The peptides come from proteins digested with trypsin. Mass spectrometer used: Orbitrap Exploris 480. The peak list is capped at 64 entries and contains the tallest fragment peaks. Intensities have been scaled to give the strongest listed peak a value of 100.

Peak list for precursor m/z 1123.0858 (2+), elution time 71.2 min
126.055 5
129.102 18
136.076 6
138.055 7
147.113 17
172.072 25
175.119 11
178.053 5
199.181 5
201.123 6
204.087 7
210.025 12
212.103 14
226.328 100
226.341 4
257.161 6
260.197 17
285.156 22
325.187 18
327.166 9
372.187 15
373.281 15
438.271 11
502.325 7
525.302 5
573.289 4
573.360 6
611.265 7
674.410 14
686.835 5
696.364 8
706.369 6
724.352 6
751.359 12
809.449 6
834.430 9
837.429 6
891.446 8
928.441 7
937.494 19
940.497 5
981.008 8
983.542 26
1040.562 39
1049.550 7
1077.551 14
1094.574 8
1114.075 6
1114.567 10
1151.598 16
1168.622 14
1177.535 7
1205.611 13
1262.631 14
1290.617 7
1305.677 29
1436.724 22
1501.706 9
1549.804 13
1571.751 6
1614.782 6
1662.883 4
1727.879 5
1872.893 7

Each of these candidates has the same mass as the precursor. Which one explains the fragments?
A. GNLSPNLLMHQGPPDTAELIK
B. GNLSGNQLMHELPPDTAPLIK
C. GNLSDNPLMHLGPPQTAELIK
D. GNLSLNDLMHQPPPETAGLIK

A
b and y ions matched: 27 for A, 10 for B, 14 for C and 10 for D.

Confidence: 0.99
Ions assigned: y10+ (1040.562), y12+ (1305.677), y9+ (983.542), b2+ (172.072), y13+ (1436.724), b3+ (285.156), y17++ (937.494), y1-H2O+ (129.102), internal PNL (325.187), y1+ (147.113), y2+ (260.197), y11-NH3+ (1151.598), b4+ (372.187), y3+ (373.281), y6+ (674.410), internal PN (212.103), y11+ (1168.622), b12+ (1262.631), b10+ (1077.551), y14+ (1549.804), b11+ (1205.611), internal PNLL (438.271), parent-NH3++ (1114.567), y18++ (981.008), b7+ (696.364), y20++ (1094.574), b18-NH3++ (928.441), y4+ (502.325), a10+ (1049.550), b18+ (1872.893), internal PPDTAE (611.265), internal LS (201.123), parent-H2O++ (1114.075), b15+ (1571.751), internal PNLLMH (706.369), y5+ (573.360), b8+ (809.449), a3+ (257.161), b9+ (940.497), y15+ (1662.883)